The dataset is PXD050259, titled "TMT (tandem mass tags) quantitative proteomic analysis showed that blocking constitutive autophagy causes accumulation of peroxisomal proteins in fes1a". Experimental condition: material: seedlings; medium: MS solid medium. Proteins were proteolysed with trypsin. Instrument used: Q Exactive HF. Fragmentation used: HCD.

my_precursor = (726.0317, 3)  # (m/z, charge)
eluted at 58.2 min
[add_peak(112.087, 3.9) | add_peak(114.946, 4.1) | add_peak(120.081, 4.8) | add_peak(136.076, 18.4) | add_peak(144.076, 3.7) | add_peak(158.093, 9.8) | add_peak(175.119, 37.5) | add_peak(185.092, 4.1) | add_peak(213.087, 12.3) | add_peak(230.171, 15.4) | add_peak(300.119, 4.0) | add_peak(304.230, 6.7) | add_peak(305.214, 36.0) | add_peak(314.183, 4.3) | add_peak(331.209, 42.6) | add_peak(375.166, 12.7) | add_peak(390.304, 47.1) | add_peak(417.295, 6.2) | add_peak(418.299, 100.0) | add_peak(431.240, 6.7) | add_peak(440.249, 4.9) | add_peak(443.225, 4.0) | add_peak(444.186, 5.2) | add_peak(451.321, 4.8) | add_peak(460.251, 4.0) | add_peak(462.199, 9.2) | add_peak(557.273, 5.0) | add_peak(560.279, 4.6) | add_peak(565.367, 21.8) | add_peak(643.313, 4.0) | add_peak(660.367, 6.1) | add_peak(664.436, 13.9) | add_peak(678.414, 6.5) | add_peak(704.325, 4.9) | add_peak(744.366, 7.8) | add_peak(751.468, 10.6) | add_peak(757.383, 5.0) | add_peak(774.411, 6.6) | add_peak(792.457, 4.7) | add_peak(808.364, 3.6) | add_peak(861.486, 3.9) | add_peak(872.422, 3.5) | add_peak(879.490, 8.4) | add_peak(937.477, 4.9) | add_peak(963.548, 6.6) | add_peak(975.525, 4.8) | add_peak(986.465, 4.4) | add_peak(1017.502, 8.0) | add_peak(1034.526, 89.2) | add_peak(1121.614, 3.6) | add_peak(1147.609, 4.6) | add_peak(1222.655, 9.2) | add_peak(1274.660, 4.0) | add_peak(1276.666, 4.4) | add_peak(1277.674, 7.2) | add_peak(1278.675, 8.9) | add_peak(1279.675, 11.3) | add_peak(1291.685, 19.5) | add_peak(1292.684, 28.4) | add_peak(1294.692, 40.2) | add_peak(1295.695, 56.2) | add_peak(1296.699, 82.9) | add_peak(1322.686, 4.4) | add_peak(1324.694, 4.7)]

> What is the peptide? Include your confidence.
(+304.21)-IFVSPDYNQTM(+15.99)EQQR
P(correct): 90%

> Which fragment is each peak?
  175.119 y(1)
  431.240 y(3)
  560.279 y(4)
  808.364 y(6)
  418.299 b(1)
  565.367 b(2)
  664.436 b(3)
  751.468 b(4)
  963.548 b(6)
  158.093 y(1)-NH3
  643.313 y(5)-CH4SO
  744.366 y(6)-CH4SO
  872.422 y(7)-CH4SO
  986.465 y(8)-CH4SO
  390.304 a(1)
  300.119 SPD internal
  112.087 immonium R-NH3
  120.081 immonium F
  136.076 immonium Y
  305.214 cleaved tag
Likely also present: (+304.21)-LPYNSIEGVR [z=2] - y(3) 331.209, y(4) 460.251, y(6) 660.367, b(3) 678.414, y(7) 774.411, b(4) 792.457, b(5) 879.490, y(8) 937.477, y(9) 1034.526, b(7) 1121.614